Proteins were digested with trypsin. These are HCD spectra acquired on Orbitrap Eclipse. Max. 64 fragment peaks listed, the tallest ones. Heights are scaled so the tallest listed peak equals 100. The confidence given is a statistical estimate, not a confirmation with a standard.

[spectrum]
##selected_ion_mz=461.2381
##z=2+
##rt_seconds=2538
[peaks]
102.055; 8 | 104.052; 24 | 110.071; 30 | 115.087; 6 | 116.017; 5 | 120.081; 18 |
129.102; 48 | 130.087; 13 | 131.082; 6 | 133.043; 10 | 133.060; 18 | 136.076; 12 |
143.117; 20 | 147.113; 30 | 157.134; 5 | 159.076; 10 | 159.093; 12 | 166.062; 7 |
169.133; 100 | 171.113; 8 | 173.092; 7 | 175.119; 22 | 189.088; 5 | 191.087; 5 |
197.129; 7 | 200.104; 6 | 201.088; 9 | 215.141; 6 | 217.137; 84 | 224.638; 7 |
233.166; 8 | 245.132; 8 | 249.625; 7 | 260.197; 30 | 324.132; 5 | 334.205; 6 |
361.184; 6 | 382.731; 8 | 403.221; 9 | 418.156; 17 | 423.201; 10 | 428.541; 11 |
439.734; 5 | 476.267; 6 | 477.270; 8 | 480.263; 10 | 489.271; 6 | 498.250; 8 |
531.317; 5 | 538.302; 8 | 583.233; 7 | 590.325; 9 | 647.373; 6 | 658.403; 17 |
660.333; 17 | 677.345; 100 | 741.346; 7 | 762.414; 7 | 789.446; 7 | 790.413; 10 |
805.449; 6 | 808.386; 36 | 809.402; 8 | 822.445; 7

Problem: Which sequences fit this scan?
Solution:
#1 LMSTNDLK, probability 99%

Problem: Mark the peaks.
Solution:
- 147.11: y1 +K
- 260.20: y2 +L
- 489.27: y4 +ND
- 677.35: y6 +ST
- 808.39: y7 +M
- 245.13: b2 +LM
- 129.10: y1-H2O
- 130.09: y1-NH3
- 217.14: a2
- 418.16: STND internal
- 104.05: Imm-M